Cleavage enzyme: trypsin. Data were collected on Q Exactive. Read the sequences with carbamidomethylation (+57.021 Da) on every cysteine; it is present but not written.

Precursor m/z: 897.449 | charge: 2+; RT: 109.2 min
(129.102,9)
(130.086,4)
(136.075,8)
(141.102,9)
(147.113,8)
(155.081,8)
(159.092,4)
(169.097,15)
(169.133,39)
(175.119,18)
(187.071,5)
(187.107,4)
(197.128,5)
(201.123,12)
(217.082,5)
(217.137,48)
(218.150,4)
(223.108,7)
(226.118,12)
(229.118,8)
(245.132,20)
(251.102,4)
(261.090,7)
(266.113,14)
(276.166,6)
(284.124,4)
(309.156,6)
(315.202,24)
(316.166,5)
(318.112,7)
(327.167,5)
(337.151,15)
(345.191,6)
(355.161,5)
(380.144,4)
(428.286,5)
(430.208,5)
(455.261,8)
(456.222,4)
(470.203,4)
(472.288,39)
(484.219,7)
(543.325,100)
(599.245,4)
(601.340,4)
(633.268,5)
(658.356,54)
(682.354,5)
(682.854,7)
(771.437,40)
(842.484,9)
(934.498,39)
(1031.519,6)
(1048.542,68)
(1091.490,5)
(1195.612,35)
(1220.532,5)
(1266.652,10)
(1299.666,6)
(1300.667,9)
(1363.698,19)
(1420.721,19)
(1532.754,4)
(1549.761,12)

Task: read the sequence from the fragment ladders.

Precursor m/z 897.449 at 2+ works out to 1792.883 Da neutral mass.

The y-ion series, read from the C-terminus, with a start of 19.018 (water plus a proton):
y1 175.119: +156.101 = R
y2 276.166: +101.047 = T
y4 472.288: +196.122 = maybe P + V; order not shown
y5 543.325: +71.037 = A
y6 658.356: +115.031 = D
y7 771.437: +113.081 = L/I
y8 934.498: +163.061 = Y
y9 1048.542: +114.044 = N
y10 1195.612: +147.070 = F
y11 1266.652: +71.040 = A
y12 1363.698: +97.046 = P
y13 1420.721: +57.023 = G
y14 1549.761: +129.040 = E
From: last y ion; to: whole peptide (MH+); difference: 244.13 = maybe F + P, or L/I + M; order not shown

Combined: {244.13}EGPAFNYLDA{196.122}TR. These steps give only the mass of each gap. L stands for leucine or isoleucine, which have the same mass.

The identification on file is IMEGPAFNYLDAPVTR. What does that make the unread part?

The gap of 244.13 is IM, calculated 244.125.
The gap of 196.122 is PV, calculated 196.121.
Calculated mass 1792.882 Da; observed 1792.883 Da.

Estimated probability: 0.99
Peak annotations: {"y1+": 175.119, "y2+": 276.166, "y4+": 472.288, "y5+": 543.325, "y6+": 658.356, "y7+": 771.437, "y8+": 934.498, "y9+": 1048.542, "y10+": 1195.612, "y11+": 1266.652, "y12+": 1363.698, "y12++": 682.354, "y13+": 1420.721, "y14+": 1549.761, "b2+": 245.132, "y4-NH3+": 455.261, "y9-NH3+": 1031.519, "a2+": 217.137, "int PA-CO": 141.102, "int GP": 155.081, "int PA": 169.097, "int PV-CO": 169.133, "int EG": 187.071, "int PV": 197.128, "int VT": 201.123, "int GPA": 226.118, "int LD": 229.118, "int ME": 261.090, "int EGP-H2O": 266.113, "int EGP": 284.124, "int PAF": 316.166, "int MEG": 318.112, "int EGPA": 355.161, "int PAFN": 430.208, "Imm-Y": 136.075, "y12++ M+1": 682.854}